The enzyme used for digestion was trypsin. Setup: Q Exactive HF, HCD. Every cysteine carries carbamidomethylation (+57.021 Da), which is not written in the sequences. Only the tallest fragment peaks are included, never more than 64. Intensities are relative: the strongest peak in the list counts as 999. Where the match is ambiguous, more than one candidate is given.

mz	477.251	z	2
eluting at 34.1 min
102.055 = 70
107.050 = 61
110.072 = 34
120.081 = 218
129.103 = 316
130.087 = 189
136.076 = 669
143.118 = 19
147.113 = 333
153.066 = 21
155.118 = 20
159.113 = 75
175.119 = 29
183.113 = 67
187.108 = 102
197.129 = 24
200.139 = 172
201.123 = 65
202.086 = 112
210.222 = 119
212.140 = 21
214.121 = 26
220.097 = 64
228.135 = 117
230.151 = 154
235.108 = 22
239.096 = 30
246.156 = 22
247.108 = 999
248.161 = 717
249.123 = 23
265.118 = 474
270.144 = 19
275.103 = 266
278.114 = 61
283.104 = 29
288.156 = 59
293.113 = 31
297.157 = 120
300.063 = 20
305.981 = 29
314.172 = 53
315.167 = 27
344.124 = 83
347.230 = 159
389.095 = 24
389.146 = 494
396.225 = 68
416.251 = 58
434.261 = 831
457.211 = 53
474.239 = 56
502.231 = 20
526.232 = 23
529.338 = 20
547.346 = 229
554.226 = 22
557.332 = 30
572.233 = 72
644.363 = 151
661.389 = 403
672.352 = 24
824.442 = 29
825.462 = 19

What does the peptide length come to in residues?
The peptide is 8 residues long.

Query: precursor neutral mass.
By the relation M = (m/z − 1.00728) × 2, M is 952.487 Da.

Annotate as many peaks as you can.
102.055 a_1, 129.103 y_1-H2O, 130.087 y_1-NH3, 136.076 Y immonium, 147.113 y_1, 159.113 internal SV-CO, 183.113 internal IS-H2O, 187.108 internal SV, 200.139 internal NI-CO, 201.123 internal IS, 228.135 internal NI, 230.151 y_2-H2O, 248.161 y_2, 265.118 a_2, 270.144 internal SVT-H2O, 275.103 b_2-H2O, 278.114 internal YN, 288.156 internal SVT, 293.113 b_2, 297.157 internal NIS-H2O, 315.167 internal NIS, 347.230 y_3, 389.146 b_3-H2O, 416.251 y_4-H2O, 434.261 y_4, 502.231 b_4-H2O, 529.338 y_5-H2O, 547.346 y_5, 644.363 y_6-NH3, 661.389 y_6

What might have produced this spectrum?
EYNISVTK (0.99)